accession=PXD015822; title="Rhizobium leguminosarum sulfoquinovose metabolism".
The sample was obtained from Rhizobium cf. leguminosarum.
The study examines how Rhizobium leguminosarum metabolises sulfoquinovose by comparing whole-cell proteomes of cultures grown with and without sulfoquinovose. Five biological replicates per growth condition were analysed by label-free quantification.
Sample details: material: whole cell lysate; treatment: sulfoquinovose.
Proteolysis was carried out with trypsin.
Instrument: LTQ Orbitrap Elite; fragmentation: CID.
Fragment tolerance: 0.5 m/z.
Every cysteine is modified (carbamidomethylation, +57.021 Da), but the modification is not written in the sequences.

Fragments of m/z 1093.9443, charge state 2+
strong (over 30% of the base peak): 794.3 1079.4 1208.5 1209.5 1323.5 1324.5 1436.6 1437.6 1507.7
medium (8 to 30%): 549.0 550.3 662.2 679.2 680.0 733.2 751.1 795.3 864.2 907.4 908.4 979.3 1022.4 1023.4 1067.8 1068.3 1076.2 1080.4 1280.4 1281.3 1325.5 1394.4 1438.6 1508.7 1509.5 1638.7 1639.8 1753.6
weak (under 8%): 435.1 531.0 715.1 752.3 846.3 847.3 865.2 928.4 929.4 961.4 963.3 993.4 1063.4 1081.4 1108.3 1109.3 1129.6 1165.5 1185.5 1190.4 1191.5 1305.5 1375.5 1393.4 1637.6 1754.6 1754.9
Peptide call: SDCADMALDEGDIDEDFIR
Reliability: 0.99
Molecular formula: C88H135N23O38S2
Calculated monoisotopic mass: 2185.8780 Da
Backbone bonds with an ion: 14 of 18
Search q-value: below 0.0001
Precursor neutral mass: 2185.874 Da
Order taken from the database: S1-D2, C3-A4, F17-R19
Annotated peaks:
mz,ion
435.1,y3
531.0,b5-H2O
549.0,b5
550.3,y4
662.2,b6-H2O
679.2,y5
680.0,b6
733.2,b7-H2O
751.1,b7
752.3,b7 iso1
794.3,y6
795.3,y6 iso1
846.3,b8-H2O
847.3,b8-NH3
864.2,b8
865.2,b8 iso1
907.4,y7
908.4,y7 iso1
961.4,b9-H2O
979.3,b9
993.4,y17++
1022.4,y8
1023.4,y8 iso1
1079.4,y9
1080.4,y9 iso1
1108.3,b10
1165.5,b11
1190.4,y10-H2O
1191.5,y10-NH3
1208.5,y10
1209.5,y10 iso1
1280.4,b12
1281.3,b12 iso1
1305.5,y11-H2O
1323.5,y11
1324.5,y11 iso1
1375.5,b13-H2O
1393.4,b13
1436.6,y12
1437.6,y12 iso1
1507.7,y13
1508.7,y13 iso1
1637.6,b15
1638.7,y14
1639.8,y14 iso1
1753.6,y15
1754.6,y15 iso1